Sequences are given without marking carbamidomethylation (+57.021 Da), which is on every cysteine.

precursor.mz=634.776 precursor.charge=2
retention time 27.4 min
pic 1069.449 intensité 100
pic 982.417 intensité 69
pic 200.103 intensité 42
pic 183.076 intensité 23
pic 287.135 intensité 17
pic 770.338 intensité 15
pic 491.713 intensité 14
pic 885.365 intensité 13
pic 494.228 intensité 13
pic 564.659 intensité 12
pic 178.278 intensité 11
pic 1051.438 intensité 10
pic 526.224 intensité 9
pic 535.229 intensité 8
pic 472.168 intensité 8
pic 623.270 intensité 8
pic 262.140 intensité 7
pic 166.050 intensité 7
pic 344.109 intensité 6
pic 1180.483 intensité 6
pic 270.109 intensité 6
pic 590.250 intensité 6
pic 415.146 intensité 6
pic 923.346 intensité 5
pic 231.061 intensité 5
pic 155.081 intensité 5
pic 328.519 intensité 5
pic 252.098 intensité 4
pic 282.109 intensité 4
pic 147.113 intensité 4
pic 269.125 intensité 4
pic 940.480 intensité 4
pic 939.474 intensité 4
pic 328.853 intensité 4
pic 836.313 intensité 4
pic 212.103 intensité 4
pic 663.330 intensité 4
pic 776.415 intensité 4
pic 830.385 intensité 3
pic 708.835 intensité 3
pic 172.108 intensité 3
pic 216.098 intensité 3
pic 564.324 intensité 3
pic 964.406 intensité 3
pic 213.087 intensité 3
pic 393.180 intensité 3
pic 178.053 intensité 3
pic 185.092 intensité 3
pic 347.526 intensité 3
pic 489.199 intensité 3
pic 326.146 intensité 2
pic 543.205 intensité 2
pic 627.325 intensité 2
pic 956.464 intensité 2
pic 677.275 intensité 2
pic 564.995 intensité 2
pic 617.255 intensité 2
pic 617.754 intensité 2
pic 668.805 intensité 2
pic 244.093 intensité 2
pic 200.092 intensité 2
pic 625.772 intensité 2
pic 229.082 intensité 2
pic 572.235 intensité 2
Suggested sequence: AQSPDFETMDK [almost certain]
Chemical formula: C53H81N13O21S
Calculated monoisotopic mass: 1267.5391 Da
Explained intensity: 73%
Cleavages seen: 9 of 10
Source protein: Potassium channel tetramerisation domain containing 1 (Kctd1, E9Q6T9)
Location: 186-196
Species: Mus musculus
Neutral mass: 1267.537 Da
Order not fixed by the main ion series: A1-Q2
Fragment assignments: y1 147.11 | y2 262.14 | y3 393.18 | y4 494.23 | y5 623.27 | y6 770.34 | y7 885.37 | y8 982.42 | y8 2+ 491.71 | y9 1069.45 | y9 2+ 535.23 | b2 200.10 | b3 287.14 | y8-H2O 964.41 | y9-H2O 1051.44 | y9-H2O 2+ 526.22 | y10-NH3 1180.48 | y10-H2O 2+ 590.25 | b2-NH3 183.08 | b3-H2O 269.13 | b3-NH3 270.11 | a2 172.11 | parent-H2O 2+ 625.77 | internal SP 185.09 | internal PD 213.09 | internal QS 216.10 | internal PDFE 489.20

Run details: Species in the dataset: Homo sapiens and Mus musculus. Recorded for this sample: genotype: JMJD5 wild type. Protein cleavage by trypsin. MS/MS on Orbitrap Fusion Lumos, fragmentation by HCD.